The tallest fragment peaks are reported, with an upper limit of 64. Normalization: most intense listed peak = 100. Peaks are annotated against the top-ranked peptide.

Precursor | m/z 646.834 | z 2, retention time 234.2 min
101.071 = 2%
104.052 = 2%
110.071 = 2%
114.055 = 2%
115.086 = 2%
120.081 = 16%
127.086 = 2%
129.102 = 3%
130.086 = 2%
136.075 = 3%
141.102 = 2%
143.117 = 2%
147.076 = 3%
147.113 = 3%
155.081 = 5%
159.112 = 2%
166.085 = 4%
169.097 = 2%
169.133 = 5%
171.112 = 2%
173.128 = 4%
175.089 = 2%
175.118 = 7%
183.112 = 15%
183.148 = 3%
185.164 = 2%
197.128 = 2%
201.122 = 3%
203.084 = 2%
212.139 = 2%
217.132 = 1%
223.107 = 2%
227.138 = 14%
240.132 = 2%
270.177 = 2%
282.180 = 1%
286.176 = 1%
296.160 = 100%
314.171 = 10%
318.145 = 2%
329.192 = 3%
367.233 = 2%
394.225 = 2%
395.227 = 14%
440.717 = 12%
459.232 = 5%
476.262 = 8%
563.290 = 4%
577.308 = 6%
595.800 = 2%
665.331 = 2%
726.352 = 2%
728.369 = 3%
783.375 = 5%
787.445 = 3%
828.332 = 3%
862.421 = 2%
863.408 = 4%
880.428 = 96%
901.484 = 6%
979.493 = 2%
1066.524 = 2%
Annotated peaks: 175.12 = y_1+; 476.26 = y_4+; 563.29 = y_5+; 726.35 = y_6+; 783.38 = y_7+; 880.43 = y_8+; 440.72 = y_8++; 979.49 = y_9+; 1066.52 = y_10+; 114.06 = b_1+; 227.14 = b_2+; 314.17 = b_3+; 459.23 = y_4-NH3+; 862.42 = y_8-H2O+; 863.41 = y_8-NH3+; 296.16 = b_3-H2O+; 395.23 = b_4-H2O+; 286.18 = a_3+; 127.09 = internal PG-CO; 155.08 = internal PG; 169.13 = internal VP-CO; 173.13 = internal LS-CO; 183.11 = internal LS-H2O; 197.13 = internal VP; 201.12 = internal LS; 318.15 = internal PGY; 120.08 = imm(F); 136.08 = imm(Y)
Likeliest peptide: [Acetyl]-ALSVPGYSPGFR (high)
Modifications: acetylation on the N-terminus | Chemical formula: C60H89N15O17 | Monoisotopic mass: 1291.6561 Da | Cleavages seen: 9 of 11 | Protein's organism: Homo sapiens | Measured neutral mass: 1291.653 Da | Order taken from the database: P9-F11

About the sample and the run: Origin (species): Homo sapiens. Sample conditions: strain: K562; treatment: none (nuclear proteome); extract: nuclear extract, FASP digest; method: label-free, SAX fractionation; fraction: SAX pH 11. Enzymatic digestion was performed using trypsin. Tandem mass spectra were obtained by HCD.